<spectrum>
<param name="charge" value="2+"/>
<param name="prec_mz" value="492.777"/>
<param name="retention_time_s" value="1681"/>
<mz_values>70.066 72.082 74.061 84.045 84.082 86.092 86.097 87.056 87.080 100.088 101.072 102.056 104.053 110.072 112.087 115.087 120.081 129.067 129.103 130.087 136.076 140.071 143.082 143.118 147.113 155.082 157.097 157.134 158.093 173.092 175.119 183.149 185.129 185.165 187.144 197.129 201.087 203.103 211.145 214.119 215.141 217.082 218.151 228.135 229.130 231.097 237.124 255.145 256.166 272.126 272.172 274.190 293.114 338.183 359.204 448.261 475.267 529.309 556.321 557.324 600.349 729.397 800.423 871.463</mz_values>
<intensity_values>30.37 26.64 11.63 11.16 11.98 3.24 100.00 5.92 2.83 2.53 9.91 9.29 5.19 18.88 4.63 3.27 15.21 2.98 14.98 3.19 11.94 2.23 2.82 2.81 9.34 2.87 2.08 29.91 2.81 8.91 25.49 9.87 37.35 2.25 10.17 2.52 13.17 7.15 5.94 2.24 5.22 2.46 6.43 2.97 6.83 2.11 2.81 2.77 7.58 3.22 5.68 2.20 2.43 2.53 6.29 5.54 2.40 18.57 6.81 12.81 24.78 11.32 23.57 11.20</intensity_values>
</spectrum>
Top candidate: LAAEAGLSPR
ID confidence: 99%
Modifications: none
Backbone bonds with an ion: 8 of 9
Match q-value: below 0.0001
Protein match: Transcriptional regulator, AraC family with amidase-like domain (Pden_3933, A1B905)
Position in protein: 254-263
Protein's organism: Paracoccus denitrificans
Measured neutral mass: 983.539 Da
Order not shown by the fragments: G6-L7
Identified fragments: 175.12 y1, 272.17 y2, 359.20 y3, 529.31 y5, 600.35 y6, 800.42 y8, 871.46 y9, 185.13 b2, 256.17 b3, 158.09 y1-NH3, 255.15 y2-NH3, 157.13 a2, 101.07 int. AG-CO, 115.09 int. AA-CO, 129.07 int. AG, 143.08 int. AA, 173.09 int. AE-CO, 201.09 int. AE, 272.13 int. AAE, 70.07 imm P, 84.05 imm E-H2O, 86.10 imm L/I, 102.06 imm E, 112.09 imm R-NH3

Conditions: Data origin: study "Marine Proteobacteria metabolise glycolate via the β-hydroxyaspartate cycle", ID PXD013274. Sample organism: Paracoccus denitrificans PD1222. Experimental condition: strain: PD1222; material: cells; time: mid-exponential phase; extract: SDS lysate, tryptic peptides (SP3). Protease used: trypsin. Instrument | Q Exactive.